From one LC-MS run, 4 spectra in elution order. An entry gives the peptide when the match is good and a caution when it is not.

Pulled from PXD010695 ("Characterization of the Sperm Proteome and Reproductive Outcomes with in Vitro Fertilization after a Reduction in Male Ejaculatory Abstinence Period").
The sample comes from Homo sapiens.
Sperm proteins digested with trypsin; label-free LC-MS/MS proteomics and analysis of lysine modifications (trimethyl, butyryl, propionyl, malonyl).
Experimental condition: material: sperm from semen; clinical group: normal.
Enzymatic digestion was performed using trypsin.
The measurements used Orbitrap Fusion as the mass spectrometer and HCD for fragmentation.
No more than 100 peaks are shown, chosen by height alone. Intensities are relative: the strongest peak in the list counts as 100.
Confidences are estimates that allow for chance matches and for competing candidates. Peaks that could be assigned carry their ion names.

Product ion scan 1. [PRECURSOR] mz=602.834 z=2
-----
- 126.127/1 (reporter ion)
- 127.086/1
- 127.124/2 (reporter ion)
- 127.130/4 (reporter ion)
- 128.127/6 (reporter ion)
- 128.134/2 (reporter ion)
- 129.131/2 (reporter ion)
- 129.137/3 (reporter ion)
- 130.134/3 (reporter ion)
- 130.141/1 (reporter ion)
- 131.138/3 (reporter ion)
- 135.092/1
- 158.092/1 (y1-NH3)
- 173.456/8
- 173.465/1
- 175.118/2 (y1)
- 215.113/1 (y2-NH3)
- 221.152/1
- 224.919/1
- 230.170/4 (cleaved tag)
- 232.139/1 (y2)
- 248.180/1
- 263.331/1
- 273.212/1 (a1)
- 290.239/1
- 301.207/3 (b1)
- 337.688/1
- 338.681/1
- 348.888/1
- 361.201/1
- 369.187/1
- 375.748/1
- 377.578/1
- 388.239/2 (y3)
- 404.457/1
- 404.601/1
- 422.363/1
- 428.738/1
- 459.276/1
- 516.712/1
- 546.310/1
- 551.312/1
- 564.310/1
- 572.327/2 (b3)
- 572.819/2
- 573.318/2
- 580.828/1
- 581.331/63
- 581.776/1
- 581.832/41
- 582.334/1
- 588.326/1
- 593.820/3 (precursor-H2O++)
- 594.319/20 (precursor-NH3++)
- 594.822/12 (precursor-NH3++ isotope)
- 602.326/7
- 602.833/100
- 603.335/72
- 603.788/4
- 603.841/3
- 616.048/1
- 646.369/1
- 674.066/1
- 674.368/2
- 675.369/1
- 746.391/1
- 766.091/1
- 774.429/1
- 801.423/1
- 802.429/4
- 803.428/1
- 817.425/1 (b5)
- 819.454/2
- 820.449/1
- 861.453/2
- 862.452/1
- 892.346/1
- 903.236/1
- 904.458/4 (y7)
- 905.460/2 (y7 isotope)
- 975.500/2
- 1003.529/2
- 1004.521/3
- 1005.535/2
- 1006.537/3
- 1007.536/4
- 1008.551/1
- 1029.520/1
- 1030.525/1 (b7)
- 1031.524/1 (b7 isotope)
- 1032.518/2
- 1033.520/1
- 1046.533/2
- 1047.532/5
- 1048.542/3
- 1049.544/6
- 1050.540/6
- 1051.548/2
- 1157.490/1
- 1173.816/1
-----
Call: [+229.1629]-ARDNMRGR (possible) / [+229.1629]-ASRTSSPNR (unlikely)
Another sequence also explains some of the peaks.

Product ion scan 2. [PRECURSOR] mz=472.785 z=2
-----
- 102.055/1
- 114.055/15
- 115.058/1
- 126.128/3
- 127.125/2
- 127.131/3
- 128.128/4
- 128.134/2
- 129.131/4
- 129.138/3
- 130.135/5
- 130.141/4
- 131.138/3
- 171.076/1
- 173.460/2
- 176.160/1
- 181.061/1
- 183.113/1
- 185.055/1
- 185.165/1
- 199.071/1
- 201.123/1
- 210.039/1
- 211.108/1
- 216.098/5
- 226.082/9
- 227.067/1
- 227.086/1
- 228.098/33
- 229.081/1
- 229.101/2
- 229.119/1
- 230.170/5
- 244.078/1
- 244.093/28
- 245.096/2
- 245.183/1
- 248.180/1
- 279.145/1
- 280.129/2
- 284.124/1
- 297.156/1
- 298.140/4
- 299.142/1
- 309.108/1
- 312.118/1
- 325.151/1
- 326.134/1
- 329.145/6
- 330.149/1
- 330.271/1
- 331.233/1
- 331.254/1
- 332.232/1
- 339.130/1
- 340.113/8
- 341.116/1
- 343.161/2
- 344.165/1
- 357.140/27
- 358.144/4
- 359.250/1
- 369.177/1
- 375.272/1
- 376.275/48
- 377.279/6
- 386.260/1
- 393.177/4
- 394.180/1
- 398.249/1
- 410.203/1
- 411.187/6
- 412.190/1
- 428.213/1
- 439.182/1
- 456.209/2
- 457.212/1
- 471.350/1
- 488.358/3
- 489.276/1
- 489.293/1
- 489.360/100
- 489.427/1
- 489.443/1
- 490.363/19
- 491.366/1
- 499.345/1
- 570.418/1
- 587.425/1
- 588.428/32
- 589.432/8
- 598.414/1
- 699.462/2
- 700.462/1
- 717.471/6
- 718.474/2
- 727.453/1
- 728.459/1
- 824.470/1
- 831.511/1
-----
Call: no reliable match

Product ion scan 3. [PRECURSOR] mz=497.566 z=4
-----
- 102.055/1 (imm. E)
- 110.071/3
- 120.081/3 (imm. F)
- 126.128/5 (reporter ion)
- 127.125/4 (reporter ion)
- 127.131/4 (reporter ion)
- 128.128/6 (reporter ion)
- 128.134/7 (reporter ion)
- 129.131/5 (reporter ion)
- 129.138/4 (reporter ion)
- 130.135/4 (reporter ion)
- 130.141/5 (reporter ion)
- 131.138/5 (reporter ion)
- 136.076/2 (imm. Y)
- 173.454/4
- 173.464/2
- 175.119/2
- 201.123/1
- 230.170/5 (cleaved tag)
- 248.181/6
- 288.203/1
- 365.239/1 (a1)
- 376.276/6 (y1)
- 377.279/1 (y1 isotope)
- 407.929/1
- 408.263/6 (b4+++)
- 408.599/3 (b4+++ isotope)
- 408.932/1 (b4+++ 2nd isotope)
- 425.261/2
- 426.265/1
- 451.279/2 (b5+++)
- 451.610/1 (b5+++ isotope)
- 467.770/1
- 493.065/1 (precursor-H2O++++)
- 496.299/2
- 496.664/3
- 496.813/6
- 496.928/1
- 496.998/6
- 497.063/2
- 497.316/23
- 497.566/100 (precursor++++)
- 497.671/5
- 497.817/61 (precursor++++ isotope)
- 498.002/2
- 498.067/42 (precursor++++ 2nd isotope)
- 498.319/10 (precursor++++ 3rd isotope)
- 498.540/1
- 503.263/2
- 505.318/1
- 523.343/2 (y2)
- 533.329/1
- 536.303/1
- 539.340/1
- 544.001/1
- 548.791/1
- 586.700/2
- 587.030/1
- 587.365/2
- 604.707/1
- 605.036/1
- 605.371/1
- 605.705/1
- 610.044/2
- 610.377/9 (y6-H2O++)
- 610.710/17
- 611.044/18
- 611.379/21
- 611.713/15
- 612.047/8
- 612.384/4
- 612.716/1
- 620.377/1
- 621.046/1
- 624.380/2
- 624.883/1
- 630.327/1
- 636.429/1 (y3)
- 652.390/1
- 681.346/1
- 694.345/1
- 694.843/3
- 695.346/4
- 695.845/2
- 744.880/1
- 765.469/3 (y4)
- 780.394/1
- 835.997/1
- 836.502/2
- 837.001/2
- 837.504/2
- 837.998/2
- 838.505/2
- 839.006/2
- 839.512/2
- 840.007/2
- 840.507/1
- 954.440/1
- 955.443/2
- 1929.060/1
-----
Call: [+229.1629]-YK[+229.1629]K[+229.1629]DELFK[+229.1629] (likely)

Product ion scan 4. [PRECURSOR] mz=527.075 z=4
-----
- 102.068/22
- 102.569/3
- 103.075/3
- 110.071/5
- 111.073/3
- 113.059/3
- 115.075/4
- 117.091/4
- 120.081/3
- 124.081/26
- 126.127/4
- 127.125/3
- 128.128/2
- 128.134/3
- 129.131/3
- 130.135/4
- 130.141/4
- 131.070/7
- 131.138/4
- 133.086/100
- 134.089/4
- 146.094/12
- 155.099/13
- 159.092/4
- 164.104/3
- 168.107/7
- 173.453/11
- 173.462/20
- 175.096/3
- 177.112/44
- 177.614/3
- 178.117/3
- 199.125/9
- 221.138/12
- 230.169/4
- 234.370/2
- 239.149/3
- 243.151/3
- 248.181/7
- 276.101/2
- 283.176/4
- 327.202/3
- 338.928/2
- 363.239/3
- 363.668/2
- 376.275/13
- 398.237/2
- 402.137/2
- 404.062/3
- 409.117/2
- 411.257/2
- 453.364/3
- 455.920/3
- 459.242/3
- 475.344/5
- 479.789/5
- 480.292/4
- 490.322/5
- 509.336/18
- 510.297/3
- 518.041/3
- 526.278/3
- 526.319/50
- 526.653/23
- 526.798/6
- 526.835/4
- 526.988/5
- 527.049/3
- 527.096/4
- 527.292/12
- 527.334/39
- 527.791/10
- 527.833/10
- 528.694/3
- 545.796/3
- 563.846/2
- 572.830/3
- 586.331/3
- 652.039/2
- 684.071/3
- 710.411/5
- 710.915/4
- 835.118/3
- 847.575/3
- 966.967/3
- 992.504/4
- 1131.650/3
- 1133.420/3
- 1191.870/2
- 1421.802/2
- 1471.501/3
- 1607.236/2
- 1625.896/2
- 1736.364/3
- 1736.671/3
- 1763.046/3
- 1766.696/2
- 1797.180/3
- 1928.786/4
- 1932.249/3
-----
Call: not identified